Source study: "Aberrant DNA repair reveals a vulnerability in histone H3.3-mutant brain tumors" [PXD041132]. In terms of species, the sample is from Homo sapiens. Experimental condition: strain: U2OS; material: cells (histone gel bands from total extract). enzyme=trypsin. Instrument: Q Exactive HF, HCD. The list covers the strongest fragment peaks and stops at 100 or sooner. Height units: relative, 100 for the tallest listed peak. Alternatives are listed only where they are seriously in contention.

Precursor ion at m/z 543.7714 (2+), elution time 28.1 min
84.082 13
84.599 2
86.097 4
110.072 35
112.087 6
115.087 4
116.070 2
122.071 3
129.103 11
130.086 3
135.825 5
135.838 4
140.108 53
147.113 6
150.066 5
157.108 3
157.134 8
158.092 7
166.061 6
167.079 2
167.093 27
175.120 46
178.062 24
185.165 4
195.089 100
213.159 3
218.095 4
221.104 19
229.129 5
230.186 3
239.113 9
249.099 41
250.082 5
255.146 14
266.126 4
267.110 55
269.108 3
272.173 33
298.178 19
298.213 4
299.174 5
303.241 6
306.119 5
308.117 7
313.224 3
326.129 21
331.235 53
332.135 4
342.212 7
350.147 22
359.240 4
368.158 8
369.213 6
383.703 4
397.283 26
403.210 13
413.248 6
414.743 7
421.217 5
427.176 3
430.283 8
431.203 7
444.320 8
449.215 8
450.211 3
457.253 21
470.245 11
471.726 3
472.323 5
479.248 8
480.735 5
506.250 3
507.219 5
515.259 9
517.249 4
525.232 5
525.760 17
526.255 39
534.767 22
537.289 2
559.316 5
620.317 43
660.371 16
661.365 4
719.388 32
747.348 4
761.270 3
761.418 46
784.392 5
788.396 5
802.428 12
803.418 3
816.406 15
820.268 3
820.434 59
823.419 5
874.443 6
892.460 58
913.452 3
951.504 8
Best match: GHMTTEAK[Propionyl]R [0.90]
Modifications: propionylation on K8 | Molecular formula: C44H75N15O15S | Theoretical neutral mass: 1085.5288 Da | Explained intensity: 33% | Cleavages seen: 8 of 8 | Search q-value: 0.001 | From protein: Cell division cycle 5-like protein (CDC5L, Q99459) | Location: 701-709 | Protein's organism: Homo sapiens | Measured neutral mass: 1085.528 Da
Assigned peaks: 110.07 imm. H | 112.09 imm. R-NH3 | 157.11 y_1-H2O | 158.09 y_1-NH3 | 167.09 a_2 | 175.12 y_1 | 195.09 b_2 | 308.12 b_3-H2O | 326.13 b_3 | 342.21 y_2-NH3 | 359.24 y_2 | 413.25 y_3-NH3 | 427.18 b_4 | 430.28 y_3 | 506.25 y_8-H2O 2+ | 515.26 y_8 2+ | 534.77 precursor-H2O 2+ | 559.32 y_4 | 660.37 y_5 | 761.42 y_6 | 874.44 y_7-H2O | 892.46 y_7